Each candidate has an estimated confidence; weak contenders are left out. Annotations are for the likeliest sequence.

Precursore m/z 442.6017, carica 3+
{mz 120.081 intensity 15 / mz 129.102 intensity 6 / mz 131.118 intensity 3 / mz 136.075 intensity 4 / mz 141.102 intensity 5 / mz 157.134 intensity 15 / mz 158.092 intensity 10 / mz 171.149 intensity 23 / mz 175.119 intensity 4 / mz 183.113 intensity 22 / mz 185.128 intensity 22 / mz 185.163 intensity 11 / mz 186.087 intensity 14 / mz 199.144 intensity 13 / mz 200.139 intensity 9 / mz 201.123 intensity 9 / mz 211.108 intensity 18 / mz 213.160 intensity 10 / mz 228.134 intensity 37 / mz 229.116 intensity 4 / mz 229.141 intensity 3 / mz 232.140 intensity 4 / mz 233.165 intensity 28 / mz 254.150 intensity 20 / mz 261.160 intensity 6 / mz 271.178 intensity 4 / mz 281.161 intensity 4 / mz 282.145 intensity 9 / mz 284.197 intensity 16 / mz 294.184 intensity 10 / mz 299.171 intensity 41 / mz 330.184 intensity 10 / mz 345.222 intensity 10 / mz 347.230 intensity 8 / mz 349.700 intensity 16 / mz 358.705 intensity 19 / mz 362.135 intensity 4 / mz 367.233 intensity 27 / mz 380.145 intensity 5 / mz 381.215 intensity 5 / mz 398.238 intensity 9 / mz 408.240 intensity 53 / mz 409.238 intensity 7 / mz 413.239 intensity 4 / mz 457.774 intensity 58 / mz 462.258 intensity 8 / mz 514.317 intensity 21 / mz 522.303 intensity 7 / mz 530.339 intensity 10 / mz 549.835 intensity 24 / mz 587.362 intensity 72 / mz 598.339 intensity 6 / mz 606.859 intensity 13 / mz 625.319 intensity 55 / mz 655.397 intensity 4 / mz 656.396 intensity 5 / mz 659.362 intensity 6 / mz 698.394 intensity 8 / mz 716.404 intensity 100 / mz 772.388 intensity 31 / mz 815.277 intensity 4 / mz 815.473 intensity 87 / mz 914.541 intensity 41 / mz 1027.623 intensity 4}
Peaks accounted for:
mz,ion
175.12,y1 +R
232.14,y2 +G
345.22,y3 +L
530.34,y5 +GK
587.36,y6 +G
294.18,y6++
716.40,y7 +E
358.71,y7++
815.47,y8 +V
408.24,y8++
914.54,y9 +V
457.77,y9++
1027.62,y10 +L
514.32,y10++
549.84,y11++ +A
606.86,y12++ +N
228.13,b2 +LN
299.17,b3 +A
158.09,y1-NH3
698.39,y7-H2O
349.70,y7-H2O++
598.34,y12-NH3++
211.11,b2-NH3
281.16,b3-H2O
282.15,b3-NH3
200.14,a2
271.18,a3
157.13,internal AL-CO
171.15,internal VV-CO
185.13,internal AL
185.16,internal LV-CO
186.09,internal NA
199.14,internal VV
201.12,internal VE-CO
213.16,internal LV
229.12,internal VE
284.20,internal ALV
398.24,internal NALV
Likeliest peptide: LNALVVEGGKLGR, 99%
Modifications: none | Chemical formula: C58H104N18O17 | Theoretical neutral mass: 1324.7827 Da | Explained intensity: 73% | Bond coverage: 11 of 12 | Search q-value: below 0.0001 | Species: Akkermansia muciniphila

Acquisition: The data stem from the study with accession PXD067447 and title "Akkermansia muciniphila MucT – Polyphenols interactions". The specimen is from Akkermansia muciniphila ATCC BAA-835. Conditions of this sample: strain: MucT (ATCC BAA-835); material: cells; medium: basal medium; treatment: vehicle control; time: 21 h. The sample was digested using trypsin. The peptide ions were fragmented by HCD; the mass spectrometer was Orbitrap Exploris 480.